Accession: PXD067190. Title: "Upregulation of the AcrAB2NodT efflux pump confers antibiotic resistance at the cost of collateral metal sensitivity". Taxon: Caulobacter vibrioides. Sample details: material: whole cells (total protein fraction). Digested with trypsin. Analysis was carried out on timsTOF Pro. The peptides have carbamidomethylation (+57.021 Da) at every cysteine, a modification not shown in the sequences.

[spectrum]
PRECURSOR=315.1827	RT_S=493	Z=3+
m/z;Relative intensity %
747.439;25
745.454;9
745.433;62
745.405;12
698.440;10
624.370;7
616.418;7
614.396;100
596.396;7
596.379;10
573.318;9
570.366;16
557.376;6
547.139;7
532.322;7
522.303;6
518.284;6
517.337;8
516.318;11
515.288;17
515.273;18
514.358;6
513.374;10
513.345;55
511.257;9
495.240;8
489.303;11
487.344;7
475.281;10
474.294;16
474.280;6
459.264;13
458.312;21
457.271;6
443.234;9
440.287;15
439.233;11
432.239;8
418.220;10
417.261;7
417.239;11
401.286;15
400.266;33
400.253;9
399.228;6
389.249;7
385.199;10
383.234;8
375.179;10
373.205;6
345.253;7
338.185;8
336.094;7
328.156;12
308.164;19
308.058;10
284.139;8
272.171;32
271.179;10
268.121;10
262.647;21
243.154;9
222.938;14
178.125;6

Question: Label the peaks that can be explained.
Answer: 272.171 [y2]; 400.266 [y3]; 513.345 [y4]; 614.396 [y5]; 745.433 [y6]; 383.234 [y3-NH3]; 440.287 [TLKP internal]; 443.234 [PMTL internal]

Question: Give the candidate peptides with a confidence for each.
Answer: TPMTLKPR (confidence 0.98)

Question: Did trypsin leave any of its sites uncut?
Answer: Count: 0.

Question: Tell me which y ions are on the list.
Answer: y2, y3, y4, y5 and y6.